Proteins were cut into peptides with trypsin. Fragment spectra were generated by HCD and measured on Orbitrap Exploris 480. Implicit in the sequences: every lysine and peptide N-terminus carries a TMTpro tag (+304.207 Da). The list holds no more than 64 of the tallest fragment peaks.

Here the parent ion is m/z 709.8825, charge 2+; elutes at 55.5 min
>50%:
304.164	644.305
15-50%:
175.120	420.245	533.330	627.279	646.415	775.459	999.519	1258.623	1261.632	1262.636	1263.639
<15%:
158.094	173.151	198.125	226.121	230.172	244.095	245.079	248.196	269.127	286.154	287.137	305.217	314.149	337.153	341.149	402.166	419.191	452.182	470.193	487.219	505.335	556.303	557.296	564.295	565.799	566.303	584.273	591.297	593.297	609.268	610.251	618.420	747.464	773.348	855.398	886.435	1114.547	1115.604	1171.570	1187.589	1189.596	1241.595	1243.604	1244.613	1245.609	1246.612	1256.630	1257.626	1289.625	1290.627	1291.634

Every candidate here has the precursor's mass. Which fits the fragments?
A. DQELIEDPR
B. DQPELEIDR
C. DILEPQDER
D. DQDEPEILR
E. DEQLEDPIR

Best fit: C

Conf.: 99%
Identified fragments:
m/z 158.094: y1-NH3
m/z 175.120: y1
m/z 198.125: int PQ-CO
m/z 226.121: int PQ
m/z 244.095: int QD
m/z 245.079: int DE
m/z 286.154: y2-H2O
m/z 287.137: y2-NH3
m/z 304.164: y2
m/z 305.217: cleaved tag
m/z 341.149: int PQD
m/z 402.166: y3-NH3
m/z 419.191: y3
m/z 420.245: b1
m/z 470.193: int EPQD
m/z 505.335: a2
m/z 533.330: b2
m/z 618.420: a3
m/z 627.279: y5-NH3
m/z 644.305: y5
m/z 646.415: b3
m/z 747.464: a4
m/z 773.348: y6
m/z 775.459: b4
m/z 886.435: y7
m/z 999.519: y8
m/z 1115.604: b7